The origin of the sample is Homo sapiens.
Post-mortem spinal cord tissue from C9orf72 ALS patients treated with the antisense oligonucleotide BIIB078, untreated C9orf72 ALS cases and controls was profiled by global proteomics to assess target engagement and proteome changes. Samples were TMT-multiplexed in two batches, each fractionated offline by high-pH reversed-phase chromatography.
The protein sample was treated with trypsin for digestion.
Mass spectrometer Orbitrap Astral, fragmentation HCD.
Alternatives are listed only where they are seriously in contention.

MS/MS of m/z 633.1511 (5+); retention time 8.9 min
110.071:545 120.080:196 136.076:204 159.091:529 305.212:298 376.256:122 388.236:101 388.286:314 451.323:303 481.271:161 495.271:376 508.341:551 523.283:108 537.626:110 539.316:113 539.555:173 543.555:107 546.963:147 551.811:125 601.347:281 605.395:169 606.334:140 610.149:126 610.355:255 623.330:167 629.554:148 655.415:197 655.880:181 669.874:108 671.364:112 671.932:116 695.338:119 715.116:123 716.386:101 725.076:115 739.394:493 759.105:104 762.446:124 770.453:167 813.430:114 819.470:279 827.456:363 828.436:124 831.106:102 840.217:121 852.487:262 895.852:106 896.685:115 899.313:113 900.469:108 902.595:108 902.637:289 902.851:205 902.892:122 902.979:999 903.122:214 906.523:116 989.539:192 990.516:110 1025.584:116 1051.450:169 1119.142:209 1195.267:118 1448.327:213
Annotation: y(1) +K[TMTpro] = 451.323, y(2) +G = 508.341, y(3) +F = 655.415, y(5) +GD = 827.456, y(6) +Y = 990.516, y(8) 2+ +TK[TMTpro] = 762.446, y(9) 2+ +N = 819.470, y(13) 3+ = 725.076, b(2) +[TMTpro]-YA = 539.316, b(3) +A = 610.355, b(4) +E = 739.394, b(5) +L = 852.487, b(6) +H = 989.539, b(6) 2+ = 495.271, b(7) 2+ +L = 551.811, b(8) 2+ +V = 601.347, b(9) 2+ +H = 669.874, b(11) 3+ +WN = 546.963, precursor-H2O 5+ = 629.554, imm(H) = 110.071, imm(F) = 120.080, imm(Y) = 136.076, imm(W) = 159.091, cleaved tag = 305.212
Candidate peptides:
1) [TMTpro]-YAAELHLVHWNTK[TMTpro]YGDFGK[TMTpro] | 0.99
Precursor mass error: -2.8 ppm
Matched intensity: 49%
Cleavages seen: 15 of 18
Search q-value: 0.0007
Taxon: Homo sapiens